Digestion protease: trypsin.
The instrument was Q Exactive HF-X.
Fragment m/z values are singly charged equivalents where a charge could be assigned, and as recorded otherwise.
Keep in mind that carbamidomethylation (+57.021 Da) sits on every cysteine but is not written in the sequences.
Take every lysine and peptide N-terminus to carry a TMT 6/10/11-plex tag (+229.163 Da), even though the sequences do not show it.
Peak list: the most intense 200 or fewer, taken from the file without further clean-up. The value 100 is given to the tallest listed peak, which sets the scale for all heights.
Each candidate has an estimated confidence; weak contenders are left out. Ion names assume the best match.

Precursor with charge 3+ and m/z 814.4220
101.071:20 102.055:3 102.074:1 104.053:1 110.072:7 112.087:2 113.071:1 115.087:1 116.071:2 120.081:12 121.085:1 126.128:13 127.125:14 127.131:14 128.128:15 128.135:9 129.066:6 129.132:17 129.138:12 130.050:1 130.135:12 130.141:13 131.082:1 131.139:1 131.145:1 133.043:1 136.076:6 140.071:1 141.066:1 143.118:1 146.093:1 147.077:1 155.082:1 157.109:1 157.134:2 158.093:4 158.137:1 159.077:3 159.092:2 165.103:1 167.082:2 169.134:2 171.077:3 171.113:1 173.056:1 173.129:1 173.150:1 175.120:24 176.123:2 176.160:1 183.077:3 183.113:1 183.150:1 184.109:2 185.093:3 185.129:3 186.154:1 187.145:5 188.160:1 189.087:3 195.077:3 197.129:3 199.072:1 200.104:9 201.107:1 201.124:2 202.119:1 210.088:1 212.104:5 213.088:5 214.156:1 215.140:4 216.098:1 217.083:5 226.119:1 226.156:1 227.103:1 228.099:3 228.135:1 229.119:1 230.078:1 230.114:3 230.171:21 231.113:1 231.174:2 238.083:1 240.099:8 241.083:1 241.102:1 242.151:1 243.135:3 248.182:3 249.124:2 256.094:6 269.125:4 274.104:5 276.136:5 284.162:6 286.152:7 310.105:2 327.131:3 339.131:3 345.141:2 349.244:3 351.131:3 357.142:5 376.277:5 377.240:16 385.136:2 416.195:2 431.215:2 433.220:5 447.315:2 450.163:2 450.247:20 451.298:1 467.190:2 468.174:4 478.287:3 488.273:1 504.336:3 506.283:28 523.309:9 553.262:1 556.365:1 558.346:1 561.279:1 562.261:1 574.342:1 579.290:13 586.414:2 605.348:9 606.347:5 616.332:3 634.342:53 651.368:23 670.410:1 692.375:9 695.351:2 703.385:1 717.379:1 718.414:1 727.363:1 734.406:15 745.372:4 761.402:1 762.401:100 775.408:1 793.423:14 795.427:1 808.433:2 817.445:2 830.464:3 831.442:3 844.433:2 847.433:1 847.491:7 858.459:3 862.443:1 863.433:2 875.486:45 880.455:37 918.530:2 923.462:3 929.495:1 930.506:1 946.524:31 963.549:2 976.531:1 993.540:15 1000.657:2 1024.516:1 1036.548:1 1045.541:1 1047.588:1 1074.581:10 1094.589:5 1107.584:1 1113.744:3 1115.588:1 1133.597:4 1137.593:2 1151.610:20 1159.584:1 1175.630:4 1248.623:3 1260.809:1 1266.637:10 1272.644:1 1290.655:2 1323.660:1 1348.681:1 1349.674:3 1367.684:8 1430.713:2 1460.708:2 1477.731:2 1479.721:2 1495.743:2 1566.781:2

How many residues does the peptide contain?
A total of 19 residues.

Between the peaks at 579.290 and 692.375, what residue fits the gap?
The gap comes to 113.085. The residue that fits is leucine or isoleucine (L/I), residue mass 113.084.

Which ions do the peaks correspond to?
101.071 → immonium Q
102.055 → immonium E
102.074 → immonium Q+i
112.087 → immonium R-NH3
120.081 → immonium F
121.085 → immonium F+i
126.128 → tag reporter
127.125 → tag reporter
127.131 → tag reporter
128.128 → tag reporter
128.135 → tag reporter
129.132 → tag reporter
129.138 → tag reporter
130.135 → tag reporter
130.141 → tag reporter
131.082 → int. GT-CO
131.139 → tag reporter
131.145 → tag reporter
141.066 → int. GT-H2O
157.109 → y1-H2O
157.134 → int. LA-CO
158.093 → y1-NH3
159.077 → int. GT
171.077 → int. ST-H2O
173.056 → int. DG
173.129 → int. LS-CO
175.120 → y1
176.123 → y1+i
183.113 → int. LS-H2O
185.129 → int. LA
187.145 → int. TL-CO
189.087 → int. ST
197.129 → int. TL-H2O
199.072 → int. TD-H2O
200.104 → int. AQ
201.107 → int. AQ+i
201.124 → int. LS
202.119 → int. QT-CO
212.104 → int. QT-H2O
214.156 → int. QL-CO
215.140 → int. TL
217.083 → int. TD
230.114 → int. QT
230.171 → whole tag
231.174 → whole tag+i
242.151 → int. QL
243.135 → int. LE
256.094 → int. TDG-H2O
274.104 → int. TDG
276.136 → int. FQ
286.152 → y2-NH3
327.131 → int. QTD-H2O
345.141 → int. QTD
349.244 → a1
377.240 → b1
431.215 → int. STLE
433.220 → y3-NH3
450.247 → y3
478.287 → a2
488.273 → b2-H2O
506.283 → b2
561.279 → y4-H2O
562.261 → y4-NH3
579.290 → y4
616.332 → b3-H2O
634.342 → b3
692.375 → y5
734.406 → a4
745.372 → b4-NH3
762.401 → b4
775.408 → y6-H2O
793.423 → y6
847.491 → a5
858.459 → b5-NH3
862.443 → y7-H2O
863.433 → y7-NH3
875.486 → b5
880.455 → y7
918.530 → a6
929.495 → b6-NH3
946.524 → b6
993.540 → y8
1074.581 → b7
1094.589 → y9
1133.597 → y10-H2O
1151.610 → y10
1175.630 → b8
1248.623 → y11-H2O
1266.637 → y11
1272.644 → b9-H2O
1290.655 → b9
1349.674 → y12-H2O
1367.684 → y12
1430.713 → b11-H2O
1477.731 → y13-H2O
1495.743 → y13
1566.781 → y14

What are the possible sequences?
{"FEQQLAQTDGTLSTLEFQR": "confident, 99%"}

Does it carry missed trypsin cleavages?
Zero.

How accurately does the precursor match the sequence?
Theoretical m/z = 814.4218, thus error = +0.2 ppm.

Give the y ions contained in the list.
y1, y3, y4, y5, y6, y7, y8, y9, y10, y11, y12, y13 and y14.

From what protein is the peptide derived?
Charged multivesicular body protein 4a (CHMP4A, Q9BY43), residues 72 to 90.